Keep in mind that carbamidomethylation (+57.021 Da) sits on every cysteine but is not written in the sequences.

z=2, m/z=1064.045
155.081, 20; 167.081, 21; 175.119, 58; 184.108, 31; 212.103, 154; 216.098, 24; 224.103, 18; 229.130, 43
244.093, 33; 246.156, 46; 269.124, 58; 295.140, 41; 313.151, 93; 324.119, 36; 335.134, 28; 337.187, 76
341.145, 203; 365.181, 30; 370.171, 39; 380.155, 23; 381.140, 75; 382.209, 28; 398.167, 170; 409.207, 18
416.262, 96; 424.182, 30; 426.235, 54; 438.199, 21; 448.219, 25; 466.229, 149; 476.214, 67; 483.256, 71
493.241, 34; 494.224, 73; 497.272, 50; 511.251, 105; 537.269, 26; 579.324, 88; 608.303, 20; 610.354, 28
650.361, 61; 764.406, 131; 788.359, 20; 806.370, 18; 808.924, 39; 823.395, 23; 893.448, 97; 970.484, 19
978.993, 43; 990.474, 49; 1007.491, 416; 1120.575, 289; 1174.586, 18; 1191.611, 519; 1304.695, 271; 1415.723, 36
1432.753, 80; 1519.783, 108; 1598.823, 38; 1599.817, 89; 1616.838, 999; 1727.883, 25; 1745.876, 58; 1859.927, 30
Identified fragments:
* 175.119 = y1
* 246.156 = y2
* 416.262 = y4
* 579.324 = y5
* 650.361 = y6
* 764.406 = y7
* 893.448 = y8
* 1007.491 = y9
* 1120.575 = y10
* 1191.611 = y11
* 1304.695 = y12
* 1432.753 = y13
* 1519.783 = y14
* 1616.838 = y15
* 808.924 = y15 2+
* 1745.876 = y16
* 1859.927 = y17
* 978.993 = y18 2+
* 382.209 = b4
* 511.251 = b5
* 608.303 = b6
* 823.395 = b8
* 229.130 = y2-NH3
* 1174.586 = y11-NH3
* 1415.723 = y13-NH3
* 1598.823 = y15-H2O
* 1599.817 = y15-NH3
* 1727.883 = y16-H2O
* 970.484 = y18-NH3 2+
* 365.181 = b4-NH3
* 493.241 = b5-H2O
* 494.224 = b5-NH3
* 806.370 = b8-NH3
* 483.256 = a5
* 155.081 = int GP
* 184.108 = int PN-CO
* 212.103 = int PN
* 216.098 = int SQ
* 244.093 = int NE
* 269.124 = int GPN
* 295.140 = int PSQ-H2O
* 313.151 = int PSQ
* 341.145 = int PNE
* 398.167 = int GPNE
* 426.235 = int PSQL
* 438.199 = int PNEP
* 497.272 = int PSQLA
* 610.354 = int PSQLAI
Best hit: IGPNEPSQLAINENAYGLAR
How sure: 99%
Formula: C92H147N27O31 | Share of listed intensity explained: 88% | Neutral mass: 2126.075 Da | Residues whose order the peaks leave open: I1-G2, G17-L18

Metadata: Source species: Cajanus cajan. The sample: material: leaf. Cleaved with trypsin. The instrument was Q Exactive HF.